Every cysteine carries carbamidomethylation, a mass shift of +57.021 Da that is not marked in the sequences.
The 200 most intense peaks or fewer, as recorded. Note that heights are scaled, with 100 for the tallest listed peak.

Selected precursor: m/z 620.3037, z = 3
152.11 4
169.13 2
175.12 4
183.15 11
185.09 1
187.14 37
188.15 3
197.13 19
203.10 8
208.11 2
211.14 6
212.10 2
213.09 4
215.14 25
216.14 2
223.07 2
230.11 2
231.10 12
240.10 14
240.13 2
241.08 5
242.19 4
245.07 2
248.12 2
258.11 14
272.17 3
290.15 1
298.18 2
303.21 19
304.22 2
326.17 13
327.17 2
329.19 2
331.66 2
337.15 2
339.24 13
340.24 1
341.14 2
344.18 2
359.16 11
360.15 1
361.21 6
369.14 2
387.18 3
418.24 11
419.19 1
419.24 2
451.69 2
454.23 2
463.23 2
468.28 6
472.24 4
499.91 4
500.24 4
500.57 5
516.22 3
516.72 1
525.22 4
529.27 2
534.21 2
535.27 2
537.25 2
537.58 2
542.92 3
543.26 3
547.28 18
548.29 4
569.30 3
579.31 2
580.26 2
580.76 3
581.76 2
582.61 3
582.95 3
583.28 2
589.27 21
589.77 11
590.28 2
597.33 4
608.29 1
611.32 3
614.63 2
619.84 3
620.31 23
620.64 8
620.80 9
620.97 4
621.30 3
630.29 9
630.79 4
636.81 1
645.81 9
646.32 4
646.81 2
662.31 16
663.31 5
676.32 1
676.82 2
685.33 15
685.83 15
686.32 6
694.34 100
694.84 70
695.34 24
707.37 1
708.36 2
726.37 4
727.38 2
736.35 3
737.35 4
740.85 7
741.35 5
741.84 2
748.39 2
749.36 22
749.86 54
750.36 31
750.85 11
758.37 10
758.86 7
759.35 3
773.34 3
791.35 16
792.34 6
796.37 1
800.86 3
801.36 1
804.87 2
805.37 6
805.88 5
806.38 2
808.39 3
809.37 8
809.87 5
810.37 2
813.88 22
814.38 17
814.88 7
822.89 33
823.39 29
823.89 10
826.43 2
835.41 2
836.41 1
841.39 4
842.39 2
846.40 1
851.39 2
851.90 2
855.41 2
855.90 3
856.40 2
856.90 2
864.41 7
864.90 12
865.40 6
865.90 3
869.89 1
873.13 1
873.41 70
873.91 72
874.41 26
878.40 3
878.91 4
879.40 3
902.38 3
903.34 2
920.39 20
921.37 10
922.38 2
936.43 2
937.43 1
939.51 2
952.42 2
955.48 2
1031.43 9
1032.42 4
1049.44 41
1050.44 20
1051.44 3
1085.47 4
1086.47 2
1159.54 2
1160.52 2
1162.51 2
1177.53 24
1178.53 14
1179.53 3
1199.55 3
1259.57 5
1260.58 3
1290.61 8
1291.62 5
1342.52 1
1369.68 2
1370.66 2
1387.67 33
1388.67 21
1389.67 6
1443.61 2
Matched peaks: 183.15 -> internal-PL-28, 187.14 -> a2, 188.15 -> a2 M+1, 197.13 -> b2-18, 203.10 -> internal-TE-28, 211.14 -> internal-PL, 213.09 -> internal-TE-18, 215.14 -> b2, 216.14 -> b2 M+1, 230.11 -> internal-EQ-28, 231.10 -> internal-TE, 240.10 -> internal-EQ-18, 242.19 -> internal-LK, 245.07 -> internal-ED, 258.11 -> internal-EQ, 303.21 -> y2, 304.22 -> y2 M+1, 326.17 -> b3-18, 327.17 -> b3-18 M+1, 331.66 -> y5^2+, 339.24 -> internal-PLK, 340.24 -> internal-PLK M+1, 341.14 -> internal-TEQ-18, 344.18 -> b3, 359.16 -> internal-TEQ, 418.24 -> y3, 419.24 -> y3 M+1, 454.23 -> b4-18, 468.28 -> internal-PLKE, 472.24 -> b4, 516.22 -> y8-18^2+, 516.72 -> y8-18^2+ M+1, 525.22 -> y8^2+, 529.27 -> y4-18, 547.28 -> y4, 548.29 -> y4 M+1, 580.26 -> y9-18^2+, 580.76 -> y9-18^2+ M+1, 582.61 -> y14^3+, 582.95 -> y14^3+ M+1, 583.28 -> y14^3+ M+2, 589.27 -> y9^2+, 589.77 -> y9^2+ M+1, 590.28 -> y9^2+ M+2, 597.33 -> internal-PLKEE, 614.63 -> p-17^3+, 620.31 -> p^3+, 620.64 -> p^3+ M+1, 620.97 -> p^3+ M+2, 636.81 -> y10-18^2+, 645.81 -> y10^2+, 646.32 -> y10^2+ M+1, 662.31 -> y5, 685.33 -> y11-18^2+, 685.83 -> y11-17^2+, 686.32 -> y11-17^2+ M+1, 694.34 -> y11^2+, 694.84 -> y11^2+ M+1, 695.34 -> y11^2+ M+2, 749.36 -> y12-18^2+, 749.86 -> y12-17^2+, 750.36 -> y12-17^2+ M+1, 750.85 -> y12-17^2+ M+2, 758.37 -> y12^2+, 773.34 -> y6-18, 791.35 -> y6, 813.88 -> y13-18^2+, 814.38 -> y13-18^2+ M+1, 814.88 -> y13-18^2+ M+2, 822.89 -> y13^2+, 823.39 -> y13^2+ M+1, 823.89 -> y13^2+ M+2, 864.41 -> y14-18^2+, 864.90 -> y14-17^2+, 865.40 -> y14-17^2+ M+1, 865.90 -> y14-17^2+ M+2, 873.41 -> y14^2+, 873.91 -> y14^2+ M+1, 874.41 -> y14^2+ M+2, 902.38 -> y7-18, 920.39 -> y7, 939.51 -> b8, 1031.43 -> y8-18, 1032.42 -> y8-18 M+1, 1049.44 -> y8, 1050.44 -> y8 M+1, 1051.44 -> y8 M+2, 1177.53 -> y9, 1178.53 -> y9 M+1, 1179.53 -> y9 M+2, 1290.61 -> y10, 1291.62 -> y10 M+1, 1387.67 -> y11, 1388.67 -> y11 M+1, 1389.67 -> y11 M+2
Candidate sequences:
  ITEQPLKEEEDEDRK, probability 99%
Modified residues: none
Calculated mass: 1857.8956 Da
Error: -3.4 ppm
Explained intensity: 81%
Bond coverage: 13 of 14
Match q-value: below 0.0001
Residues whose order the peaks leave open: R14-K15

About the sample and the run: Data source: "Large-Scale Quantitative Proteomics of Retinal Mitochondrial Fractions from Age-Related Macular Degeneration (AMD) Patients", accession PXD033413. Species: Homo sapiens. Experimental condition: material: retinal pigment epithelium, organelle-enriched fraction; clinical group: early AMD (Minnesota Grading System stage 2). Enzyme used for proteolysis: trypsin. Instrument used: Orbitrap Fusion Lumos.